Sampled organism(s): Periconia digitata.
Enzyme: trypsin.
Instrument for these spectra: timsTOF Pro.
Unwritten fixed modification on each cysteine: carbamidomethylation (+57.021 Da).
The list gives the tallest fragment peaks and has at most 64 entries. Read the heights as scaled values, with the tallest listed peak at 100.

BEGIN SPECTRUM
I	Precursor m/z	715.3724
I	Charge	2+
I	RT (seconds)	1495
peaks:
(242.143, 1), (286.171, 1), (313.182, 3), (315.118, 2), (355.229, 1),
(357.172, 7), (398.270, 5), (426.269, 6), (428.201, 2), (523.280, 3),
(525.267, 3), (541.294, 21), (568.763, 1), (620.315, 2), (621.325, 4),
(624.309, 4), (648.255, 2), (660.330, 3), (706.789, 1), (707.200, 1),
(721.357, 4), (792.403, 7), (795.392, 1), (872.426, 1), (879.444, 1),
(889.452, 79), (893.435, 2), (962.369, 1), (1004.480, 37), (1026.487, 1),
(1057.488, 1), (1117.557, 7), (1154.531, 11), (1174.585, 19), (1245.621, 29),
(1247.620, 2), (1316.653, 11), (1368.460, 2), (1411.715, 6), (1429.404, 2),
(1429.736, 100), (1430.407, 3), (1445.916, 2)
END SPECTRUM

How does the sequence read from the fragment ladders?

Precursor m/z 715.3724, charge 2+, neutral mass 1428.730 Da.

The y ions, taken from the C-terminus, build up from water plus a proton (19.018):
y? 620.315: +601.297 = a gap of unknown composition
y? 721.357: +101.042 = T
y? 792.403: +71.046 = A
y? 889.452: +97.049 = P
y? 1004.480: +115.028 = D
y? 1117.557: +113.077 = L/I
y? 1174.585: +57.028 = G
y? 1245.621: +71.036 = A
y? 1316.653: +71.032 = A
From the end of the y ladder to the whole peptide (MH+): 113.08 = L/I

b series (read from the N-terminus; start 1.007, a proton):
b? 313.182: +312.175 = a gap of unknown composition
b? 426.269: +113.087 = L/I
b? 541.294: +115.025 = D
b? 1057.488: +516.194 = a gap of unknown composition
Last b ion to whole peptide (MH+, less water): 354.24 = a gap of unknown composition

The complement of y 620.315 lies 247.06 from b 1057.488: tentatively C(+57.02) + S, order unknown

Putting the steps together: LAAGLDPAT[247.06 Da][354.24 Da]. This is not a full sequence. Each L may be isoleucine.

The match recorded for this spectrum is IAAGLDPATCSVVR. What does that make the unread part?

C(cam)S accounts for the 247.06 gap (calc. 247.063).
VVR accounts for the 354.24 gap (calc. 354.238).
Total: 1428.739 Da calculated, 1428.730 Da from the precursor.

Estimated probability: 0.99
Ions assigned: 313.182 (b4), 357.172 (internal AGLD), 426.269 (b5), 523.280 (b6-H2O), 541.294 (b6), 620.315 (y5), 721.357 (y6), 792.403 (y7), 872.426 (y8-NH3), 889.452 (y8), 1004.480 (y9), 1057.488 (b11), 1117.557 (y10), 1174.585 (y11), 1245.621 (y12), 1316.653 (y13), 1429.736 (parent)